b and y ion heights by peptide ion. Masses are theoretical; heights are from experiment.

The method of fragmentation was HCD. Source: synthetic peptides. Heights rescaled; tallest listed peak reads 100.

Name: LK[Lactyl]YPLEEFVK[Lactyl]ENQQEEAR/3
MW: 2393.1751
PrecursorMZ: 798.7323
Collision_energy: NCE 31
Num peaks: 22
175.119 100 y(1)
314.207 62 b(2)
375.199 10 y(3)
477.271 45 b(3)
504.241 17 y(4)
574.324 24 b(4)
596.318 4 b(9)²⁺
602.284 44 y(9)²⁺
632.300 23 y(5)
687.408 13 b(5)
760.358 56 y(6)
789.873 14 y(12)²⁺
816.450 20 b(6)
874.401 55 y(7)
945.493 26 b(7)
1003.444 65 y(8)
1092.561 30 b(8)
1191.630 11 b(9)
1203.560 57 y(9)
1302.628 5 y(10)
1578.739 21 y(12)
1634.831 6 b(12)

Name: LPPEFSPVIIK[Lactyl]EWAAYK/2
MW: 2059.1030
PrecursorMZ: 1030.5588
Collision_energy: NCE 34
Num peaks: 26
147.113 45 y(1)
211.144 80 b(2)
308.197 10 b(3)
310.176 53 y(2)
381.213 48 y(3)
437.239 15 b(4)
452.250 36 y(4)
584.308 18 b(5)
638.330 49 y(5)
671.340 20 b(6)
767.372 46 y(6)
867.461 39 b(8)
925.490 11 y(15)²⁺
967.488 45 y(7)
974.017 100 y(16)²⁺
980.545 41 b(9)
1080.572 44 y(8)
1093.629 6 b(10)
1193.656 30 y(9)
1292.725 10 y(10)
1293.745 7 b(11)
1389.778 83 y(11)
1476.810 40 y(12)
1623.878 25 y(13)
1752.921 11 y(14)
1849.974 48 y(15)

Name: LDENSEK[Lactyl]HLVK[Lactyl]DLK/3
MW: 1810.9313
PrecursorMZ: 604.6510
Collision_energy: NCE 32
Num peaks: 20
147.113 100 y(1)
229.118 48 b(2)
260.197 76 y(2)
358.161 4 b(3)
375.224 29 y(3)
462.779 6 y(7)²⁺
513.230 10 b(8)²⁺
562.837 5 y(8)²⁺
575.340 25 y(4)
627.359 10 y(9)²⁺
670.875 3 y(10)²⁺
674.408 24 y(5)
688.278 1 b(6)
727.896 21 y(11)²⁺
787.492 11 y(6)
792.417 50 y(12)²⁺
849.931 78 y(13)²⁺
924.551 10 y(7)
1025.453 8 b(8)
1124.667 9 y(8)